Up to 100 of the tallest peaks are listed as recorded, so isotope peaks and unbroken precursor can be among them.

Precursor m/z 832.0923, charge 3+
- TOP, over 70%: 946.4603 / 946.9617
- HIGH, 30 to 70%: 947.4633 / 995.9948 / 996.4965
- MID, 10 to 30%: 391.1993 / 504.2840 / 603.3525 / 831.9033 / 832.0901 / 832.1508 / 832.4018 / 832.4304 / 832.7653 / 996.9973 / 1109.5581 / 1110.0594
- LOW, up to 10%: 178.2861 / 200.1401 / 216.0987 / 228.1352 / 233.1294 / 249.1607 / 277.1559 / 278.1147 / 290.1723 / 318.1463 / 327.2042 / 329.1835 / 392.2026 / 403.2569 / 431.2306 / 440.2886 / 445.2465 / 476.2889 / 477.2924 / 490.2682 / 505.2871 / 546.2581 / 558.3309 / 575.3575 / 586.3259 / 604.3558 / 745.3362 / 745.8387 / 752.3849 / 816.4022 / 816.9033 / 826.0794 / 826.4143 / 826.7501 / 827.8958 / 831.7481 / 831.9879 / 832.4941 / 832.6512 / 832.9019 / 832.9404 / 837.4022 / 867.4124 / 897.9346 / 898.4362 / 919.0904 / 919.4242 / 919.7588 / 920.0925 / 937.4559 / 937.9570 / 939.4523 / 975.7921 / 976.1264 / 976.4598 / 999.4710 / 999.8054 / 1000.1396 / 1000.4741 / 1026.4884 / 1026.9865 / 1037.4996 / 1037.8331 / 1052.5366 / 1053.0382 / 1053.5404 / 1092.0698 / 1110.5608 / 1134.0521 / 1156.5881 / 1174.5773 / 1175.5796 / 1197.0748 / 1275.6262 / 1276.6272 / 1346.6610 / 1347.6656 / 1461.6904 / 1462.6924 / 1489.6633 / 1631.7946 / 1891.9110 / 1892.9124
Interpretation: LYNIVPYGIDATGHIDYADLE(me)K
Estimated confidence: 0.90
Other contenders: none found
Modifications: methylation on E21
Chemical formula: C115H172N26O36
Precursor mass error: +4.9 ppm
Species: Escherichia coli
Measured neutral mass: 2493.255 Da
Residues the ladder does not order: L1-Y2, G8-I9, G13-I15, Y17-D19, E21-K22
Ion assignments: 200.1401: internal NI-CO; 228.1352: internal NI; 249.1607: a2+; 277.1559: b2+; 278.1147: internal YN; 290.1723: y2+; 318.1463: internal PYG; 327.2042: internal NIV; 391.1993: b3+; 392.2026: b3+ isotope; 403.2569: y3+; 431.2306: internal PYGI; 476.2889: a4+; 477.2924: a4+ isotope; 490.2682: internal YNIV; 504.2840: b4+; 505.2871: b4+ isotope; 546.2581: internal PYGID; 575.3575: a5+; 586.3259: b5-NH3+; 603.3525: b5+; 604.3558: b5+ isotope; 752.3849: y6+; 816.4022: y15++; 816.9033: y15++ isotope; 826.4143: p-NH3+++; 826.7501: p-NH3+++ isotope; 832.0901: p+++; 832.4304: p+++ isotope; 832.7653: p+++ 2nd isotope; 867.4124: y7+; 897.9346: y16++; 898.4362: y16++ isotope; 937.4559: y17-H2O++; 937.9570: y17-H2O++ isotope; 946.4603: y17++; 946.9617: y17++ isotope; 947.4633: y17++ 2nd isotope; 995.9948: y18++; 996.4965: y18++ isotope; 996.9973: y18++ 2nd isotope; 1037.4996: b19-H2O++; 1052.5366: y19++; 1053.0382: y19++ isotope; 1053.5404: y19++ 2nd isotope; 1109.5581: y20++; 1110.0594: y20++ isotope; 1110.5608: y20++ 2nd isotope; 1174.5773: y10+; 1175.5796: y10+ isotope; 1275.6262: y11+; 1276.6272: y11+ isotope; 1346.6610: y12+; 1347.6656: y12+ isotope; 1461.6904: y13+; 1462.6924: y13+ isotope; 1631.7946: y15+; 1891.9110: y17+; 1892.9124: y17+ isotope

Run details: The sample originates from Escherichia coli. Experimental condition: fraction: peptide SEC fraction 7. The protein sample was treated with trypsin for digestion. These are HCD spectra acquired on Orbitrap Fusion Lumos.